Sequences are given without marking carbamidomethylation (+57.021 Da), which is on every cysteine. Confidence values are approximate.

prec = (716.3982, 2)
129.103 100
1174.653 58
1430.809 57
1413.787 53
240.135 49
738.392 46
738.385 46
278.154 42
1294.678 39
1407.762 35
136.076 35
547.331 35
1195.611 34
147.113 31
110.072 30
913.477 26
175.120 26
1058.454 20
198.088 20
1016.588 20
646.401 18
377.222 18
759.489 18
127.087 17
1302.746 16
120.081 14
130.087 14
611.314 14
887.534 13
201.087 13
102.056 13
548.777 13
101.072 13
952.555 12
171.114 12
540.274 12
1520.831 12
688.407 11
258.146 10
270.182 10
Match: EKGTEQLVGLVMK
Confidence: secure
Formula: C62H110N16O20S
Calculated monoisotopic mass: 1430.7803 Da
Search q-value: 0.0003
Residues whose order the peaks leave open: G3-T4, G9-L10
Ion assignments:
129.103 100 <y1-H2O>
1174.653 58 <y11>
1430.809 57 <n/a>
1413.787 53 <n/a>
240.135 49 <b2-H2O>
738.392 46 <n/a>
738.385 46 <n/a>
278.154 42 <y2>
1294.678 39 <n/a>
1407.762 35 <n/a>
136.076 35 <n/a>
547.331 35 <y5>
1195.611 34 <n/a>
147.113 31 <y1>
110.072 30 <n/a>
913.477 26 <n/a>
175.120 26 <n/a>
1058.454 20 <n/a>
198.088 20 <n/a>
1016.588 20 <y9>
646.401 18 <y6>
377.222 18 <y3>
759.489 18 <y7>
127.087 17 <n/a>
1302.746 16 <y12>
120.081 14 <n/a>
130.087 14 <y1-NH3>
611.314 14 <n/a>
887.534 13 <y8>
201.087 13 <n/a>
102.056 13 <a1>
548.777 13 <n/a>
101.072 13 <immonium Q>
952.555 12 <n/a>
171.114 12 <n/a>
540.274 12 <n/a>
1520.831 12 <n/a>
688.407 11 <n/a>
258.146 10 <b2>
270.182 10 <int. LVG>

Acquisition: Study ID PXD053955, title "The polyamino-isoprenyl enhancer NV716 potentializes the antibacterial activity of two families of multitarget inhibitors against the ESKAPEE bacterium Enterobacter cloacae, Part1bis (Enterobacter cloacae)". This one is from Enterobacter cloacae. Conditions of this sample: strain: ATCC 23355; material: cell lysate; extract: streptavidin enrichment of click-labelled proteins. enzyme=trypsin. The instrument used was Q Exactive Plus. Fragment peaks have been charge-reduced to 1+ wherever their charge could be determined.